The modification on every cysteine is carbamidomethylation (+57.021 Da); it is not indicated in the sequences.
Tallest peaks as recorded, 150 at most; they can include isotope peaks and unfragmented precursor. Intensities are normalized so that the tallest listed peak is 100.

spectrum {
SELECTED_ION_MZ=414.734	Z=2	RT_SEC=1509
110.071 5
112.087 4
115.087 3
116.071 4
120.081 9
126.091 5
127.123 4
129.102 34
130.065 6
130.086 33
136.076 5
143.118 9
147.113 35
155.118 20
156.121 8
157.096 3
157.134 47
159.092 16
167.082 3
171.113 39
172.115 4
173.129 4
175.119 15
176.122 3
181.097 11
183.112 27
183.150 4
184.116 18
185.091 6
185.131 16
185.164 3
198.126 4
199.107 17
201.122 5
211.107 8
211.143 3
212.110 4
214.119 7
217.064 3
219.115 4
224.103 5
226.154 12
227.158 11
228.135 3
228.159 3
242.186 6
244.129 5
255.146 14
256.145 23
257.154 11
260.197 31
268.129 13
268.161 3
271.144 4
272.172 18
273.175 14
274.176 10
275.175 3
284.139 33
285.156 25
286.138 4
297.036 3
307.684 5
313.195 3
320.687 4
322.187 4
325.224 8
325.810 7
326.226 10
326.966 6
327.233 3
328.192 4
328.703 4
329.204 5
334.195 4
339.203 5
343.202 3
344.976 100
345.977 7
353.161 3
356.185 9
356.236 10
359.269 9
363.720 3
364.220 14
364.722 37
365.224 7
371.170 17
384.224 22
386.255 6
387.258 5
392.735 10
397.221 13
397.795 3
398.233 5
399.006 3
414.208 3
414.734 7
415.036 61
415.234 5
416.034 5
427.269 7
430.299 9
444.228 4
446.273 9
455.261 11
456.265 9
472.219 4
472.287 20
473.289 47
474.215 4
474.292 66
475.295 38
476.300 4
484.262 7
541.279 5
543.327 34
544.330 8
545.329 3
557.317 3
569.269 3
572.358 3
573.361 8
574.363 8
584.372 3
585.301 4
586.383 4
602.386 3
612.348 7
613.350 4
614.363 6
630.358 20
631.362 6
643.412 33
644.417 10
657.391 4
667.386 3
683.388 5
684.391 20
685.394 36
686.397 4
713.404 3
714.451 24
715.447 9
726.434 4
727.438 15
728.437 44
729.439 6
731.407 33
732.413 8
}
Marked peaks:
mz,ion
129.10,y1-18
130.09,y1-17
147.11,y1
159.09,immonium W
171.11,a2
172.12,a2 iso1
181.10,b2-18
199.11,b2
242.19,y2-18
260.20,y2
268.13,b3-18
272.17,y4(2+)
286.14,b3
353.16,internal SPW-18
371.17,internal SPW
397.22,internal PWL
414.73,precursor(2+)
415.23,precursor(2+) iso1
446.27,y3
472.22,internal TSPW
541.28,a5
543.33,y4
544.33,y4 iso1
545.33,y4 iso2
569.27,b5
612.35,y5-18
613.35,y5-18 iso1
630.36,y5
631.36,y5 iso1
713.40,y6-18
731.41,y6
732.41,y6 iso1
Leading candidate: PTSPWLK (prob. 99%)
Monoisotopic mass: 827.4541 Da
Observed mass: 827.453 Da

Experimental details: Protease: trypsin. Run on Q Exactive, fragmented with HCD.